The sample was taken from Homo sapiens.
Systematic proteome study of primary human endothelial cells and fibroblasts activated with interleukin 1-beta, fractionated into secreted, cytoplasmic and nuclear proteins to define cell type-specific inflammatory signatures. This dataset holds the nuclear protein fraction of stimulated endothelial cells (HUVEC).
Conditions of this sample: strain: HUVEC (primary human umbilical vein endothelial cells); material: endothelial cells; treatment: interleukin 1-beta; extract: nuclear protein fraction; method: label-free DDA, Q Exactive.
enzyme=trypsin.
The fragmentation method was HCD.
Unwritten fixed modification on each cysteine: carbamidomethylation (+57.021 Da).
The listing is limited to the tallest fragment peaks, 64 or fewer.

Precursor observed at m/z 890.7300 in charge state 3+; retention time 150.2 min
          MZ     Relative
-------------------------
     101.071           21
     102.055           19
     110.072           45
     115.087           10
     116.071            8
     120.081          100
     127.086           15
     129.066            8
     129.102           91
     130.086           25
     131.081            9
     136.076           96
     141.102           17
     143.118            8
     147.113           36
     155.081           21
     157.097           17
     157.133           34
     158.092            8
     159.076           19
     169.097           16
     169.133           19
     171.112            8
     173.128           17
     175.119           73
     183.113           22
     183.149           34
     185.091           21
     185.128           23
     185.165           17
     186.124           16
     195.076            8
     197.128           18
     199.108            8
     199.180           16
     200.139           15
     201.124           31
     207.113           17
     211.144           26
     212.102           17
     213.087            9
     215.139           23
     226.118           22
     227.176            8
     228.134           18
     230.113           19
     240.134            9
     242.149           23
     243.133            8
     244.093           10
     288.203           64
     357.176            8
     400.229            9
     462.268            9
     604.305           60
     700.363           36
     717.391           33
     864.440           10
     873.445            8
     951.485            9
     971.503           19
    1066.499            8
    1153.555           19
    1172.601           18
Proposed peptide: SAAYNPSYYSDNPSSDSFLGSGDLR
Chance of being right: 90%
Modifications: none
Chemical formula: C115H164N30O44
Precursor error: +6.1 ppm
Bond coverage: 9 of 24
Protein match: Sentrin-specific protease 1 (SENP1, Q9P0U3)
Ion assignments:
y_1	175.119
y_2	288.203
y_6	604.305
y_7	717.391
y_9	951.485
y_10	1066.499
y_11	1153.555
b_2	159.076
b_3	230.113
y_1-NH3	158.092
y_7-NH3	700.363
b_3-H2O	212.102
a_2	131.081
immonium F	120.081
immonium Y	136.076